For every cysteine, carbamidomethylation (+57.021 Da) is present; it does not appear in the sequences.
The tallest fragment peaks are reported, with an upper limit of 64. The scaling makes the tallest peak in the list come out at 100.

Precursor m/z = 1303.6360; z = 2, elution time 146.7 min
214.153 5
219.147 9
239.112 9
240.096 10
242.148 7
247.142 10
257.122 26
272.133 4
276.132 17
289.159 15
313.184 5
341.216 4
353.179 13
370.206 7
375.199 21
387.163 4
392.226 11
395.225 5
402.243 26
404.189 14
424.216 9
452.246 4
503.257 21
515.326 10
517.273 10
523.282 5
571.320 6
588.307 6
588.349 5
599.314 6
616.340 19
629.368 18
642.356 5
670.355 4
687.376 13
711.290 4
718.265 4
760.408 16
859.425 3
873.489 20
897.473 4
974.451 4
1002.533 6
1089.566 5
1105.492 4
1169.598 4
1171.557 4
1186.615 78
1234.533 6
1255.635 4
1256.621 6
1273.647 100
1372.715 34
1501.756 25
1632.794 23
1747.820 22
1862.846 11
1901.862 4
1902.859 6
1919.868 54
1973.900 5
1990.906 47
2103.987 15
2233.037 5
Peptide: VFQQLAGDDMEVSPSELMNILNR
How sure: firm, 99%
Could also be: nothing close
PTMs: none | Chemical formula: C111H180N30O38S2 | Calculated mass: 2605.2516 Da | Cleavages seen: 20 of 22 | Protein: Calpain small 1a (capns1a, U5YQT2) | Organism: Sparus aurata
Explained peaks:
m/z 289.159: y2
m/z 402.243: y3
m/z 515.326: y4
m/z 629.368: y5
m/z 760.408: y6
m/z 873.489: y7
m/z 1002.533: y8
m/z 1089.566: y9
m/z 1186.615: y10
m/z 1273.647: y11
m/z 1372.715: y12
m/z 1501.756: y13
m/z 1632.794: y14
m/z 1747.820: y15
m/z 1862.846: y16
m/z 1919.868: y17
m/z 1990.906: y18
m/z 2103.987: y19
m/z 247.142: b2
m/z 375.199: b3
m/z 503.257: b4
m/z 616.340: b5
m/z 687.376: b6
m/z 859.425: b8
m/z 974.451: b9
m/z 1105.492: b10
m/z 1234.533: b11
m/z 272.133: y2-NH3
m/z 1169.598: y10-NH3
m/z 1255.635: y11-H2O
m/z 1256.621: y11-NH3
m/z 1901.862: y17-H2O
m/z 1171.557: y21-H2O²⁺
m/z 599.314: b5-NH3
m/z 670.355: b6-NH3
m/z 219.147: a2
m/z 588.349: a5
m/z 214.153: internal QL-CO
m/z 242.148: internal QL
m/z 257.122: internal QQ
m/z 276.132: internal FQ
m/z 313.184: internal QLA
m/z 341.216: internal NIL
m/z 370.206: internal QQL
m/z 404.189: internal FQQ
m/z 517.273: internal FQQL
m/z 1902.859: y17-H2O+i

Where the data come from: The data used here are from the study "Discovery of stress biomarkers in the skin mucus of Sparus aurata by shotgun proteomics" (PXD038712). The sample was prepared from Sparus aurata. Recorded for this sample: material: skin mucus; treatment: repeated net-handling. Enzyme used for proteolysis: trypsin. Instrument of acquisition: Q Exactive.